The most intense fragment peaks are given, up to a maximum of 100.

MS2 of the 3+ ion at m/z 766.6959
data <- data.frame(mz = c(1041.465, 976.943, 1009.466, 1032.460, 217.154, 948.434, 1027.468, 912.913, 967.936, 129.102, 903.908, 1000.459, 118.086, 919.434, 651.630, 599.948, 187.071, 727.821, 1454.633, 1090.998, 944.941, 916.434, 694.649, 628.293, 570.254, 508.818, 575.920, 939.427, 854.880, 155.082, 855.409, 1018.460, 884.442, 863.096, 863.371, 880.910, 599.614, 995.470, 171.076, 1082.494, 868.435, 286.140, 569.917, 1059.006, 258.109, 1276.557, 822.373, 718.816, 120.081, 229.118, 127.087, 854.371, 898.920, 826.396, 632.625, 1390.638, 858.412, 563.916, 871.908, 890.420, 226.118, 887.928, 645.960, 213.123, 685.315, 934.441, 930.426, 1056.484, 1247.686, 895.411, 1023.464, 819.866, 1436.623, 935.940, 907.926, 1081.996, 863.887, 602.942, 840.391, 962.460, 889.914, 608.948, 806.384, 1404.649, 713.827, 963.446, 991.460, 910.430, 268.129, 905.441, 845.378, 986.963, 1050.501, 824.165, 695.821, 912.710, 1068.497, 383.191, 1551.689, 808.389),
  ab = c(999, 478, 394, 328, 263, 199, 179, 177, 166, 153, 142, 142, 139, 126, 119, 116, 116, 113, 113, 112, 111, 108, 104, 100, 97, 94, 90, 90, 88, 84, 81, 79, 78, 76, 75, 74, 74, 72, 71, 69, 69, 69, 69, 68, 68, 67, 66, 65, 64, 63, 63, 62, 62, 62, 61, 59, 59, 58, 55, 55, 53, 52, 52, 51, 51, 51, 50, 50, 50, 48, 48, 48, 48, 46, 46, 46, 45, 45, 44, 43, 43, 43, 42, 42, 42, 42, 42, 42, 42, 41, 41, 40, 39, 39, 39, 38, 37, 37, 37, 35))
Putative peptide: EDGTKM(+15.99)KGYSFGHPSSVAGEVV
Confidence: 90%
Not ruled out: none
Elemental formula: C99H152N26O35S; Calculated monoisotopic mass: 2297.0634 Da; Backbone bonds with an ion: 8 of 21; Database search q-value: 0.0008; Source protein: Carbamoyl-phosphate synthase [ammonia], mitochondrial (CPS1, P31327); Location: 51-72; Taxon: Homo sapiens; Observed mass: 2297.066 Da
Marked peaks: y1 (118.086), immonium F (120.081), int. GE (187.071), y2 (217.154), int. EV (229.118), int. AGE (258.109), int. GEV-H2O (268.129), int. GEV (286.140), b13-H2O(2+) (718.816), b13(2+) (727.821), b15(2+) (819.866), b8-H2O (845.378), b16-H2O(2+) (854.371), b16-H2O(2+) 13C (854.880), b17-H2O(2+) (903.908), b17(2+) (912.913), b18-H2O(2+) (939.427), b18(2+) (948.434), b9-CH4SO (962.460), b19-H2O(2+) (967.936), b19(2+) (976.943), b20-H2O(2+) (1032.460), b20(2+) (1041.465), b21-H2O(2+) (1081.996), b21-NH3(2+) (1082.494), b21(2+) (1090.998), b13-CH4SO (1390.638), b13-H2O (1436.623), b13 (1454.633), b14 (1551.689)

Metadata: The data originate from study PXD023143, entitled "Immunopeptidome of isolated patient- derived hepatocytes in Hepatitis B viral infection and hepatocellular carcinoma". The biological material was derived from Homo sapiens. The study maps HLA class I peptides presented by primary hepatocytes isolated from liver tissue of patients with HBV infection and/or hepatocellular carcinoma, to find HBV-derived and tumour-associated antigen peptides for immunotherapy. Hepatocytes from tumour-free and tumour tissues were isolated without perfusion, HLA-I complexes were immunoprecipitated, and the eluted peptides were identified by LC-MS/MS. Recorded for this sample: extract: HLA-I bound peptides (immunoprecipitation). The peptides under study were measured in the absence of a protease digestion step. Recorded with HCD fragmentation (instrument: Orbitrap Fusion Lumos).